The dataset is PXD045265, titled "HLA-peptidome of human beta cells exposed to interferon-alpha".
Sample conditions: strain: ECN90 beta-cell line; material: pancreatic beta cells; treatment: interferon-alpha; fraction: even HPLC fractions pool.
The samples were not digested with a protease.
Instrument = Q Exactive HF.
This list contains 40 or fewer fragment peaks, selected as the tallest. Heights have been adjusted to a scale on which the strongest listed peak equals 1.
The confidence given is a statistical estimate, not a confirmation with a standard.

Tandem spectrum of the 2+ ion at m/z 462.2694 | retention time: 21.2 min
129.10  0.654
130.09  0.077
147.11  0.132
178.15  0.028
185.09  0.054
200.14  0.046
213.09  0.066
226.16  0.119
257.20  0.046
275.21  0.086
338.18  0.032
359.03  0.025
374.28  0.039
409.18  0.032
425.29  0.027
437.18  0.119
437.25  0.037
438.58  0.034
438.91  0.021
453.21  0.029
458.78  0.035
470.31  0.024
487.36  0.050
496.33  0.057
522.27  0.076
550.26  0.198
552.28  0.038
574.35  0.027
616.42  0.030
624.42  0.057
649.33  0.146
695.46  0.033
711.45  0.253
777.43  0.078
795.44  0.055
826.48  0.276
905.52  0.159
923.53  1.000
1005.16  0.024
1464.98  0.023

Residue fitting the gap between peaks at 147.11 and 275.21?
Gap: 128.10 | Match: lysine (K) | Residue mass: 128.09

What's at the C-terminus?
K = lysine.

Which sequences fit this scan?
PDSHIVKK
How sure: very strong

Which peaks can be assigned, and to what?
129.10 y1-H2O, 130.09 y1-NH3, 147.11 y1, 185.09 a2, 213.09 b2, 257.20 y2-H2O, 275.21 y2, 338.18 int. SHI, 374.28 y3, 409.18 a4, 437.18 b4, 437.25 int. SHIV, 453.21 int. DSHI, 487.36 y4, 522.27 a5, 550.26 b5, 624.42 y5, 649.33 b6, 711.45 y6, 777.43 b7, 826.48 y7, 923.53 precursor

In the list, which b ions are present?
b2, b4, b5, b6 and b7.

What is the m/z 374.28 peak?
The peak at m/z 374.28 is the ion y3, which here means the last 3 residues (VKK), charge 1+.